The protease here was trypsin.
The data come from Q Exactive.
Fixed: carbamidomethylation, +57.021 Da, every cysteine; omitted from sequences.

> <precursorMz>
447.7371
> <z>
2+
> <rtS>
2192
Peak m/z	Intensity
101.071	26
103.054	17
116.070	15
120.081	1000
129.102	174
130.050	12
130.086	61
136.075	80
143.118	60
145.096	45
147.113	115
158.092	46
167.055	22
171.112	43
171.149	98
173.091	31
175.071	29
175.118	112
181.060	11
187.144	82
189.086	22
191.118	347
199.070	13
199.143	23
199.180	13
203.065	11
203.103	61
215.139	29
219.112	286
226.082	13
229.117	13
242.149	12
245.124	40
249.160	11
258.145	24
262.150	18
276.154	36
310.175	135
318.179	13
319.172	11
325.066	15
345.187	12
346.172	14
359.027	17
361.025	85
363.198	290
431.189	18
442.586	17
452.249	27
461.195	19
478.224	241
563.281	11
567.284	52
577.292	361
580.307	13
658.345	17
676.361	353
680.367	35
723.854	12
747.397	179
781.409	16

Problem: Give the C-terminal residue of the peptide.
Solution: R (arginine).

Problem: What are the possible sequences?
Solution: FAVVDTSR, 0.99

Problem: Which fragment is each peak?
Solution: 120.08 immonium F, 577.29 y5, 676.36 y6, 191.12 a2, 363.20 y3, 219.11 b2, 478.22 y4, 747.40 y7, 175.12 y1, 171.15 VV-CO internal, 143.12 AV-CO internal, 158.09 y1-NH3, 171.11 AV internal, 245.12 y2-NH3, 199.14 VV internal, 189.09 TS internal, 461.20 y4-NH3, 262.15 y2, 658.35 y6-H2O, 346.17 y3-NH3, 318.18 b3, 345.19 y3-H2O

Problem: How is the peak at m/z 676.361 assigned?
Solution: The identity of the m/z 676.361 peak is y6: the last 6 residues (VVDTSR), charge 1+.

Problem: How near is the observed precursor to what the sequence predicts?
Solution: The expected m/z is 447.7376, making the error -1.2 ppm.